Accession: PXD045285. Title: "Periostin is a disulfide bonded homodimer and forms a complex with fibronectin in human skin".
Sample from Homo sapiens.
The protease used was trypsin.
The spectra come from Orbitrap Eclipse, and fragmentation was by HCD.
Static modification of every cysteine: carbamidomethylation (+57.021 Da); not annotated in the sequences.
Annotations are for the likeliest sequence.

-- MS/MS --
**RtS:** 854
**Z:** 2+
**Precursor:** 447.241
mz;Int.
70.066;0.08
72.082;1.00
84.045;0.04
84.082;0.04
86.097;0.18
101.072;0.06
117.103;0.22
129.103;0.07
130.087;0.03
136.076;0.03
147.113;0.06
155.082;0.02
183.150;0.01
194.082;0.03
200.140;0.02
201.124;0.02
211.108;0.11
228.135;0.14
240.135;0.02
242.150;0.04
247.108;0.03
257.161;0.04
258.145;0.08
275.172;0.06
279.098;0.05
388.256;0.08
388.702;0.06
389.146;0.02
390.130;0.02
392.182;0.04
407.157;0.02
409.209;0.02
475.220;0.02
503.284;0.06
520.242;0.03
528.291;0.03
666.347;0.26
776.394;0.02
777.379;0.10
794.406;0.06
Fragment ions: 147.113 y1+; 275.172 y2+; 388.256 y3+; 503.284 y4+; 666.347 y5+; 794.406 y6+; 228.135 b2+; 129.103 y1-H2O+; 130.087 y1-NH3+; 257.161 y2-H2O+; 258.145 y2-NH3+; 776.394 y6-H2O+; 777.379 y6-NH3+; 388.702 y6-H2O++; 211.108 b2-NH3+; 200.140 a2+; 242.150 LQ internal; 279.098 YD internal; 392.182 YDL internal; 407.157 QYD internal; 520.242 QYDL internal; 72.082 immonium V; 84.045 immonium Q-NH3; 84.082 immonium K-NH3; 86.097 immonium L/I; 101.072 immonium Q; 136.076 immonium Y
Candidate: VQYDLQK, almost certain
Mods: none
Chemical formula: C40H64N10O13
Monoisotopic mass: 892.4654 Da
Share of listed intensity explained: 84%
Bonds covered: 6 of 6
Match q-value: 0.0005
Taxon: Homo sapiens